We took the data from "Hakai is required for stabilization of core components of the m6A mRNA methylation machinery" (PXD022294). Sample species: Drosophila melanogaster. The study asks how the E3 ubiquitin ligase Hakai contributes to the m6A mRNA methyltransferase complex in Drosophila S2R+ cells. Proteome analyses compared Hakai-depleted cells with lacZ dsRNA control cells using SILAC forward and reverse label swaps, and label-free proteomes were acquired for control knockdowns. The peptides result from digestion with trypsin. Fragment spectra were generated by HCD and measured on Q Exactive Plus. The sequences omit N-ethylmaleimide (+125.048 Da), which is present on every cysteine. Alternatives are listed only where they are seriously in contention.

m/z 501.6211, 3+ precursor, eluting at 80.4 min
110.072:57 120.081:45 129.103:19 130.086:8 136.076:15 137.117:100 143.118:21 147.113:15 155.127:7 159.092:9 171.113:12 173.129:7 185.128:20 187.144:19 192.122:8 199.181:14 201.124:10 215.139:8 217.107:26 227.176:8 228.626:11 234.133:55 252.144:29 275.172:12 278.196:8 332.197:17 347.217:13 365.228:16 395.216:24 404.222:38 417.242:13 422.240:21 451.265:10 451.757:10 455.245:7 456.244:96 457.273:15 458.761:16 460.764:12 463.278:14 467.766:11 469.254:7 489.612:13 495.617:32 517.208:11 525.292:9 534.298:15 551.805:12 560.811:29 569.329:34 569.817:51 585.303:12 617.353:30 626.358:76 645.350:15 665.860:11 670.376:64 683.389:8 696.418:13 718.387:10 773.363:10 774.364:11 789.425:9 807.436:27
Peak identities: {"456.244": "y4", "626.358": "y11++", "670.376": "y6", "110.072": "imm(H)", "234.133": "b2-H2O", "569.817": "y10++", "120.081": "imm(F)", "404.222": "y7++", "569.329": "y5", "495.617": "precursor-H2O+++", "617.353": "y11-H2O++", "560.811": "y10-H2O++", "252.144": "b2", "807.436": "y7", "395.216": "y7-H2O++", "185.128": "y1", "187.144": "TL-CO internal", "332.197": "LAF internal", "458.761": "b8-H2O++", "365.228": "b3", "534.298": "y9++", "463.278": "y12+++", "417.242": "b7++", "347.217": "b3-H2O", "696.418": "b6", "460.764": "y8++", "228.626": "y4++", "467.766": "b8++", "451.757": "y8-H2O++", "525.292": "y9-H2O++", "789.425": "y7-H2O", "215.139": "TL internal", "469.254": "AFLH internal"}
Best candidate: DK[Label:13C(6)15N(2)]LAFLHTLPSSR[Label:13C(6)15N(4)]
Estimated probability: 99%
Modified residues: a heavy SILAC label on K2 and a heavy SILAC label on R13
Molecular formula: C55[13C]12H109N13[15N]6O19
Precursor mass error: +2.9 ppm
Share of listed intensity explained: 66%
Backbone bonds with an ion: 10 of 12
Measured neutral mass: 1501.841 Da